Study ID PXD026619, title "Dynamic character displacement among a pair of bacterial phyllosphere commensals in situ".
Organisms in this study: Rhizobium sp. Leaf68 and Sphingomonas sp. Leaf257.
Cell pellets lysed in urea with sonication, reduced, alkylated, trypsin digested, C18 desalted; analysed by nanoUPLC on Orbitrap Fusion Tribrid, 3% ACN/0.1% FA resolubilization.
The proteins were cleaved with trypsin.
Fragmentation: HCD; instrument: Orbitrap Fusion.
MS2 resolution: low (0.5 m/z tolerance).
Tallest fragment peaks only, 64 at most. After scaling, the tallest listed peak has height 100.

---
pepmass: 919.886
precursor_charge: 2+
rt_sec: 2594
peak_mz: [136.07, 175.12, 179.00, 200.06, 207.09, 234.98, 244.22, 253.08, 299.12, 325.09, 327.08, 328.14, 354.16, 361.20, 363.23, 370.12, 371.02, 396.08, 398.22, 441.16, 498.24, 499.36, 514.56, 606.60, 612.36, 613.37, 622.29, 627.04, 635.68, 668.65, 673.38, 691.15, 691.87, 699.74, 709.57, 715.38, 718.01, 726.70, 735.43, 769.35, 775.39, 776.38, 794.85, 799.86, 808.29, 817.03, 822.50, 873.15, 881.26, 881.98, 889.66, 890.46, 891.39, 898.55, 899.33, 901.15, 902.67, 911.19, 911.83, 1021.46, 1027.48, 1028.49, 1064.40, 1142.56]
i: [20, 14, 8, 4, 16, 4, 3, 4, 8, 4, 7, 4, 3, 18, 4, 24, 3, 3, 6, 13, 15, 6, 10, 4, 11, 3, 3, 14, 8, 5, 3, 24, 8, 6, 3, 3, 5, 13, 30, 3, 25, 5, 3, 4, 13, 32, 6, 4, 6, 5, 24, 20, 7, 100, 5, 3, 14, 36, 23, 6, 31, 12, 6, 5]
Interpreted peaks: 136.07 (immonium Y), 175.12 (y1), 179.00 (a1), 207.09 (b1), 361.20 (y2), 370.12 (b2), 371.02 (b2 isotope), 441.16 (b3), 498.24 (y3), 499.36 (y3 isotope), 514.56 (y7(2+)), 612.36 (y4), 613.37 (y4 isotope), 735.43 (y11(2+)), 775.39 (y5), 776.38 (y5 isotope), 817.03 (y12(2+)), 911.19 (precursor-H2O(2+)), 1027.48 (y7), 1028.49 (y7 isotope), 1064.40 (b8), 1142.56 (y8)
Proposed sequence: [Carbamyl]-YYAQQDHDYNHWR (prob. 90%)
Modifications: carbamylation on the N-terminus
Calculated mass: 1837.7557 Da
Intensity explained: 46%
Bonds covered: 10 of 12
Order not fixed by the main ion series: H7-D8